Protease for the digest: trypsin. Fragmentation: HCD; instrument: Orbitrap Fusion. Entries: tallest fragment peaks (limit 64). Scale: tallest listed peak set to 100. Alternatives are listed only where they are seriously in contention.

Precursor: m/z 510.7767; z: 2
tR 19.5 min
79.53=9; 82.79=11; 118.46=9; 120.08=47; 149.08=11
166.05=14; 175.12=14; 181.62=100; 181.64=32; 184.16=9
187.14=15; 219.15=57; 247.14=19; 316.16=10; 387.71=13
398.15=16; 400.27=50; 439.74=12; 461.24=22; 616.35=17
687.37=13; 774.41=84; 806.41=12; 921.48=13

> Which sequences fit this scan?
VFSATDPKR, 99%

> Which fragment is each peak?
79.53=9 n/a; 82.79=11 n/a; 118.46=9 n/a; 120.08=47 immonium F; 149.08=11 n/a
166.05=14 n/a; 175.12=14 y1+; 181.62=100 n/a; 181.64=32 n/a; 184.16=9 n/a
187.14=15 n/a; 219.15=57 a2+; 247.14=19 b2+; 316.16=10 b3-H2O+; 387.71=13 y7++
398.15=16 n/a; 400.27=50 y3+; 439.74=12 n/a; 461.24=22 y8++; 616.35=17 y5+
687.37=13 y6+; 774.41=84 y7+; 806.41=12 n/a; 921.48=13 y8+